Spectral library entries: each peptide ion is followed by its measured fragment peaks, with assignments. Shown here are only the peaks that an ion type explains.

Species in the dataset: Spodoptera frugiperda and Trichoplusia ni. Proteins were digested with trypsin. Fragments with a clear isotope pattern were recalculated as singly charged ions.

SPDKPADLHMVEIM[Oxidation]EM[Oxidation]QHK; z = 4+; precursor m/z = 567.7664
• 129.10,28.2% y1-H2O
• 147.11,16.3% y1
• 157.10,22.1% a2
• 185.09,20.2% b2
• 284.17,9.6% y2
• 300.12,22.2% b3
• 412.23,14.7% y3
• 428.22,14.0% b4
• 559.27,17.5% y4
• 614.29,18.4% y15^3
• 688.31,26.5% y5
• 711.33,38.3% b7
• 771.35,19.6% y6-CH4SO
• 824.42,20.6% b8
• 835.35,11.6% y6
• 933.48,9.7% a9
• 948.43,15.3% y7
• 961.48,30.0% b9
• 1091.01,20.8% y18^2
• 1191.59,20.1% b11
• 1243.58,22.1% y10-CH4SO
• 1307.59,30.6% y10
• 1320.62,100.0% b12
• 1433.71,18.9% b13
• 1444.63,12.5% y11
• 1493.72,37.1% y12-CH4SO
• 1557.72,58.2% y12
• 1840.84,29.7% y15
• 2117.02,28.7% y18-CH4SO
• 2268.05,63.4% parent
Match confidence: 0.99

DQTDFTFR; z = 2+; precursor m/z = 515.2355
• 120.08,20.0% immonium F
• 175.12,25.7% y1
• 227.07,13.9% b2-NH3
• 244.09,25.2% b2
• 305.16,4.5% y2-NH3
• 322.19,18.2% y2
• 423.24,24.3% y3
• 570.31,47.0% y4
• 685.33,39.2% y5
• 786.38,100.0% y6
• 897.42,6.0% y7-NH3
Match confidence: 0.99